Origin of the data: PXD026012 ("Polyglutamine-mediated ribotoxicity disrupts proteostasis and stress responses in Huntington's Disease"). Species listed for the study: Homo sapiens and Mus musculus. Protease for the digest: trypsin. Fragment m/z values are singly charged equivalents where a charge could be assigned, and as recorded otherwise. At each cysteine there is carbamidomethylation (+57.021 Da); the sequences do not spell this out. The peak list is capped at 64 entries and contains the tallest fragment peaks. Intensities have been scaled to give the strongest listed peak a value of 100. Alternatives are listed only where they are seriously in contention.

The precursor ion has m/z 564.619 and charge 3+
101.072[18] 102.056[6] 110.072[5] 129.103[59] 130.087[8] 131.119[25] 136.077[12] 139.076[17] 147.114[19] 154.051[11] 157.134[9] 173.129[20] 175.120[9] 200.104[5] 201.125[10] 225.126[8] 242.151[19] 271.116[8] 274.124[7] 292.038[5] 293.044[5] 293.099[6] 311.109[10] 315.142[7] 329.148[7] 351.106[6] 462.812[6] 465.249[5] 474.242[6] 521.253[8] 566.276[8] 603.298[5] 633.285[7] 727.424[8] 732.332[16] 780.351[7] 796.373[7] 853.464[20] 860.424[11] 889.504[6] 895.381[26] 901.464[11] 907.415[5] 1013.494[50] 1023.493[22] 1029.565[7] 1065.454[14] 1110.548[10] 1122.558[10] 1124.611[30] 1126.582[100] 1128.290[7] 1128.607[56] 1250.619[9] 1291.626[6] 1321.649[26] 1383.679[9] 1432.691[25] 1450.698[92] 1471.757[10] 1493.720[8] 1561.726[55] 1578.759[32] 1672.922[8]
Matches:
- LQEAQVYKEEGNQR - near certain, 99%
Chemical formula: C71H114N22O26
Monoisotopic mass: 1690.8275 Da
Bonds covered: 10 of 13
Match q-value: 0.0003
Protein match: Tetratricopeptide repeat protein 9C (Ttc9c, Q810A3)
Residues: 5-18
Observed mass: 1690.835 Da
Fragment annotation: 101.072 [imm. Q] | 102.056 [imm. E] | 136.077 [imm. Y] | 175.120 [y1] | 225.126 [b2-NH3] | 242.151 [b2] | 329.148 [internal QEA] | 474.242 [y4] | 732.332 [y6] | 860.424 [y7] | 1023.493 [y8] | 1122.558 [y9] | 1250.619 [y10] | 1321.649 [y11] | 1432.691 [y12-H2O] | 1450.698 [y12] | 1561.726 [y13-NH3] | 1578.759 [y13]